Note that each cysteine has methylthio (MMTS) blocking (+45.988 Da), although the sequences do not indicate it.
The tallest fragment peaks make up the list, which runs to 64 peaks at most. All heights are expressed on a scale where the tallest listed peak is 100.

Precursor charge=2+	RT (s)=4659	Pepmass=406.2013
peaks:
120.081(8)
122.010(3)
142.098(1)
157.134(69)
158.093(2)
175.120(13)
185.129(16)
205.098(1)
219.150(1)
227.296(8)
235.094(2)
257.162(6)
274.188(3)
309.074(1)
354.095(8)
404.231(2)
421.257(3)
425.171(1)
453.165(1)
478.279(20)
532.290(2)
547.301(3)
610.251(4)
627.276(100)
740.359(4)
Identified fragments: {"120.08": "immonium F", "157.13": "a2", "158.09": "y1-NH3", "175.12": "y1", "185.13": "b2", "205.10": "GF internal", "257.16": "y2-NH3", "274.19": "y2", "354.10": "CGF internal", "404.23": "y3-NH3", "421.26": "y3", "453.17": "CGFV internal", "478.28": "y4", "610.25": "y5-NH3", "627.28": "y5", "740.36": "y6"}
What it could be:
1. ALCGFVR	very strong, 99%
Formula: C35H58N10O8S2 | Calculated mass: 810.3881 Da | Precursor error: -0.0 ppm | Bonds covered: 6 of 6 | Termini: one end was not made by the enzyme | Order taken from the database: none

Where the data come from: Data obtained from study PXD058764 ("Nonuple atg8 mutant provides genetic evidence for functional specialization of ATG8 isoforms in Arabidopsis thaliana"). Sampled organism(s): Arabidopsis thaliana. Proteolytic enzyme: trypsin. These are HCD spectra acquired on Orbitrap Exploris 480.